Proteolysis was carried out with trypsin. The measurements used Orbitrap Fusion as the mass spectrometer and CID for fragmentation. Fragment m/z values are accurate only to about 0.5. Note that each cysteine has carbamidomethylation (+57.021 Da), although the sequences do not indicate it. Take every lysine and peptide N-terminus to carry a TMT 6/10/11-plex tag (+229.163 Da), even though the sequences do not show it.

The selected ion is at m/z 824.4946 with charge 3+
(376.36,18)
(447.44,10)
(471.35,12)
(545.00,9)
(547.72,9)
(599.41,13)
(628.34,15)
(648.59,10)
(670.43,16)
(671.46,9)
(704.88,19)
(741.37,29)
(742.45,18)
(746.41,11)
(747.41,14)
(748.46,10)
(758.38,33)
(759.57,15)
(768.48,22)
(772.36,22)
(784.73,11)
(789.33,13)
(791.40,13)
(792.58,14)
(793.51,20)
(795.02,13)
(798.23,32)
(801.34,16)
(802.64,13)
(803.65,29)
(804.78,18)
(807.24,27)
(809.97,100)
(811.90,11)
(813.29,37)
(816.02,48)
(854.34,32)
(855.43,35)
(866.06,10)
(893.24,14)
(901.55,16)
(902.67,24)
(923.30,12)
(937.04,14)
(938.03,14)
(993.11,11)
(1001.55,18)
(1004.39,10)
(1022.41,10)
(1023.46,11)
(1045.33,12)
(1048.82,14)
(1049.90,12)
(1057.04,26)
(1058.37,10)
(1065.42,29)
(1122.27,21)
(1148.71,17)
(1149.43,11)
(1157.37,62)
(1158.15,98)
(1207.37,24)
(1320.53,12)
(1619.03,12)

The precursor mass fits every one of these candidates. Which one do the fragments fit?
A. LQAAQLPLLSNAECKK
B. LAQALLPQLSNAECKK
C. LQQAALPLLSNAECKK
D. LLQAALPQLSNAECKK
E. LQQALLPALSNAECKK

C, which is LQQAALPLLSNAECKK. Matched b and y ions by option: 15 for A, 11 for B, 19 for C, 11 for D and 15 for E.

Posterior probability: 99%
Assigned peaks: 376.36 y1 | 447.44 y3^2 | 1022.41 y4 | 1207.37 y6 | 809.97 y10^2 | 866.06 y11^2 | 901.55 y12^2 | 937.04 y13^2 | 1001.55 y14^2 | 1065.42 y15^2 | 471.35 b2 | 599.41 b3 | 670.43 b4 | 741.37 b5 | 854.34 b6 | 1048.82 b15^2 | 742.45 b5 13C